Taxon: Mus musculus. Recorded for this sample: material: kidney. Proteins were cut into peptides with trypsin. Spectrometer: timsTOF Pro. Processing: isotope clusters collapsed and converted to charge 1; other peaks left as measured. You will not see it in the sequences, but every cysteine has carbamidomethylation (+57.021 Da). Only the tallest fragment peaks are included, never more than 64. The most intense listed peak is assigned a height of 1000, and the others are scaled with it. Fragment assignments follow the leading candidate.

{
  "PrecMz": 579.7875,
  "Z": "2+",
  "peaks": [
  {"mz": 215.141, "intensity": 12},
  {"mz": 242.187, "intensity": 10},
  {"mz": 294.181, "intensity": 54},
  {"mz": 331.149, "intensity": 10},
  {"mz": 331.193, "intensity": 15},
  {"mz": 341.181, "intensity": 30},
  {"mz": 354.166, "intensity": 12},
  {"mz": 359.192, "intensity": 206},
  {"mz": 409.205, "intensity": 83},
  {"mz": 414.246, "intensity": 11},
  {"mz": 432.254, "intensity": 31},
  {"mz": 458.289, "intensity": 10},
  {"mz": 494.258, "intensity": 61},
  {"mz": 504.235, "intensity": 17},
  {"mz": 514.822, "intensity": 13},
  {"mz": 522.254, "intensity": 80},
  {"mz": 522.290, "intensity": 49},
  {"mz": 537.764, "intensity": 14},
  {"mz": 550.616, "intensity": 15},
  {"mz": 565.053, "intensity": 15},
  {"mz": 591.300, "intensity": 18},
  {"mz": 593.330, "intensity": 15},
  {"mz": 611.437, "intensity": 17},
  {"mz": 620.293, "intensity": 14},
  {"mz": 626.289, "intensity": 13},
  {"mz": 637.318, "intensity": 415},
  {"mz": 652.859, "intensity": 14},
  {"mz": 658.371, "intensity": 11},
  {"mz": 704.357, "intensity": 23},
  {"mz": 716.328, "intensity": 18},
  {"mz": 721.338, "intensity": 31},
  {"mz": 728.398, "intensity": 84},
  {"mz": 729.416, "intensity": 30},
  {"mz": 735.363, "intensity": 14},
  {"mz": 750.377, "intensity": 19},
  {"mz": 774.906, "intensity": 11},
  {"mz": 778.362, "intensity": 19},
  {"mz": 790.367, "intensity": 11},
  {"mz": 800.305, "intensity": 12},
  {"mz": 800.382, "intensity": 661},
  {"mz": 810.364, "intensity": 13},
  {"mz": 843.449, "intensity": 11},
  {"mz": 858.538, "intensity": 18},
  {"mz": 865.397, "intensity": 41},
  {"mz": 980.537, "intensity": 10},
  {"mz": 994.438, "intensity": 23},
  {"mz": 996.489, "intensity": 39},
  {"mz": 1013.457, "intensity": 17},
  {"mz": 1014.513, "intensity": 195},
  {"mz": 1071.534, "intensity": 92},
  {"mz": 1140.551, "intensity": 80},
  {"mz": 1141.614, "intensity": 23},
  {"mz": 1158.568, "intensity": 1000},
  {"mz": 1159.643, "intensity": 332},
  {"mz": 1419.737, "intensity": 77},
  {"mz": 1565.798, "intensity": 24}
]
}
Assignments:
mz,ion
294.181,y2
341.181,b3-H2O
359.192,b3
409.205,y3
494.258,a4
522.254,b4
522.290,y4
620.293,y5-NH3
637.318,y5
800.382,y6
865.397,b7
1014.513,y7
1071.534,y8
1158.568,precursor
Putative IDs: {"SGK(+86.04)YDLDFK": "very likely"}
PTMs: hydroxyisobutyrylation on K3; Elemental formula: C53H79N11O18; Precursor mass error: -0.0 ppm; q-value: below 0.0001; Protein match: Alpha-enolase (Eno1, P17182); Residues: 254-262; Residues the ladder does not order: F8-K9